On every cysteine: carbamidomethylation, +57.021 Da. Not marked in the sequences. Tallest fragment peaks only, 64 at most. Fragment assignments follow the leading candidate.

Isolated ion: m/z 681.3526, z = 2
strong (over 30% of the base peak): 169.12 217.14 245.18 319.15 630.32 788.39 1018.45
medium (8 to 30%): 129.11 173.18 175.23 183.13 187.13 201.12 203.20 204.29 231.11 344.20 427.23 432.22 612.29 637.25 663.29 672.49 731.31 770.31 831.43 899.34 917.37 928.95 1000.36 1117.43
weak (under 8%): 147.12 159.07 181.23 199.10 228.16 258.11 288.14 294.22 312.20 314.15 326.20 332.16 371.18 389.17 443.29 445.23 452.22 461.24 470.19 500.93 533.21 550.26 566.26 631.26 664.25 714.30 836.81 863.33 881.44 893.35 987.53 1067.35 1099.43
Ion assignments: 129.11 [y1-H2O+] | 147.12 [y1+] | 187.13 [y2-NH3+] | 204.29 [y2+] | 217.14 [a2+] | 245.18 [b2+] | 319.15 [y3+] | 326.20 [b3-H2O+] | 344.20 [b3+] | 427.23 [b4-H2O+] | 432.22 [y4+] | 445.23 [b4+] | 533.21 [y5+] | 612.29 [y6-H2O+] | 630.32 [y6+] | 631.26 [b6+] | 672.49 [p-H2O++] | 731.31 [y7+] | 770.31 [y8-H2O+] | 788.39 [y8+] | 899.34 [y9-H2O+] | 917.37 [y9+] | 1018.45 [y10+] | 1117.43 [y11+]
First choice: LMVTEGTPTIN[+0.9840]GK (confidence 0.99)
Modified residues: deamidation on N11; Elemental formula: C58H100N14O21S; Calculated mass: 1360.6908 Da; Error: -0.1 ppm; Taxon: Salmonella phage; Observed mass: 1360.691 Da; Residues whose order the peaks leave open: L1-M2

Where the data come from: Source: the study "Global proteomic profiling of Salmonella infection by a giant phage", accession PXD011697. The material is from Salmonella phage SPN3US. Enzymatic digestion was performed using trypsin. The instrument in this experiment was Orbitrap Fusion Lumos. The fragment scans are low resolution (about ±0.5 m/z).